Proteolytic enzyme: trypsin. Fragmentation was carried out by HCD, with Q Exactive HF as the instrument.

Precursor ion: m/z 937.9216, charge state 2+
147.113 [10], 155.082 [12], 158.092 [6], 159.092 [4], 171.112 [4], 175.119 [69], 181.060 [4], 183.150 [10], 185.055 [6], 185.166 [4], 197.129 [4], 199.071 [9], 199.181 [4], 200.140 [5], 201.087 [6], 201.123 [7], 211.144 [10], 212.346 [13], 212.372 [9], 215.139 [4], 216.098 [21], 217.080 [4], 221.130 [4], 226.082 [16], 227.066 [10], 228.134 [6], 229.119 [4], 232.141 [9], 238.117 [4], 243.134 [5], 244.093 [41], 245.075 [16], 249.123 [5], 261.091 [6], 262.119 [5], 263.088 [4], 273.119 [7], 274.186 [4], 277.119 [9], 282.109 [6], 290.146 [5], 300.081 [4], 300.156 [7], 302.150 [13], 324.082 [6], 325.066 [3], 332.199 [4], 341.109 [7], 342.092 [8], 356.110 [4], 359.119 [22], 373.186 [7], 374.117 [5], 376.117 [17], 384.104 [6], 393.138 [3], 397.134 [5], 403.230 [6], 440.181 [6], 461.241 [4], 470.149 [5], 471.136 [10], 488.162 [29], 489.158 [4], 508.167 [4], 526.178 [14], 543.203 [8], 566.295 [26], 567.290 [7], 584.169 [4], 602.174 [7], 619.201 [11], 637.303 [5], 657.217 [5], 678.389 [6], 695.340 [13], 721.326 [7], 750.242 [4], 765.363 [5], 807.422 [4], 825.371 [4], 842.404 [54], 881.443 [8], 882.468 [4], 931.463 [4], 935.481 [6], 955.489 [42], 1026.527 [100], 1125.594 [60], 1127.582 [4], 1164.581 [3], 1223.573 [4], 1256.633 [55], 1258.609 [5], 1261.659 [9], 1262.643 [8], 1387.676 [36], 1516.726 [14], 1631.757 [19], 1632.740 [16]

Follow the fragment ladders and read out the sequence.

The precursor's neutral mass is 1873.829 Da, given m/z 937.9216 and charge 2+.

Here is the y series, read from the C-terminus and starting from water plus a proton (19.018):
y1 175.119: +156.101 = R
y2 290.146: +115.027 = D
y3 403.230: +113.084 = L/I
y4 566.295: +163.065 = Y
y5 695.340: +129.045 = E
y6 842.404: +147.064 = F
y7 955.489: +113.085 = L/I
y8 1026.527: +71.038 = A
y9 1125.594: +99.067 = V
y10 1256.633: +131.039 = M
y11 1387.676: +131.043 = M
y12 1516.726: +129.050 = E
y13 1631.757: +115.031 = D
From the last y ion up to MH+: 243.08 = tentatively D + Q, or E + N, order unknown

b series, read from the N-terminus, beginning at a proton (1.007):
b2 244.093: +243.086 = tentatively D + Q, or E + N, or G + W, order unknown
b3 359.119: +115.026 = D
b4 488.162: +129.043 = E
b5 619.201: +131.039 = M
b6 750.242: +131.041 = M

These steps get as far as [gap 243.086]DEMMVALFEYLDR, leaving the gaps open. Read L as L or I.

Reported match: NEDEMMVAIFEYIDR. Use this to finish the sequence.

NE accounts for the 243.086 gap (calc. 243.086).
Its calculated mass is 1873.823 Da, and the precursor gives 1873.829.

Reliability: 99%
Explained peaks:
158.09	y(1)-NH3
171.11	internal VA
175.12	y(1)
201.12	internal ID-CO
216.10	a(2)
217.08	internal ED-CO
226.08	b(2)-H2O
227.07	b(2)-NH3
229.12	internal ID
244.09	b(2)
245.08	internal ED
249.12	internal FE-CO
261.09	internal EM
263.09	internal MM
273.12	y(2)-NH3
277.12	internal FE
290.15	y(2)
332.20	internal AIF
341.11	b(3)-H2O
342.09	b(3)-NH3
356.11	internal EDE-H2O
359.12	b(3)
374.12	internal EDE
376.12	internal DEM
403.23	y(3)
440.18	internal FEY
461.24	internal AIFE
470.15	b(4)-H2O
471.14	b(4)-NH3
488.16	b(4)
566.30	y(4)
602.17	b(5)-NH3
619.20	b(5)
695.34	y(5)
750.24	b(6)
825.37	y(6)-NH3
842.40	y(6)
955.49	y(7)
1026.53	y(8)
1125.59	y(9)
1256.63	y(10)
1387.68	y(11)
1516.73	y(12)
1631.76	y(13)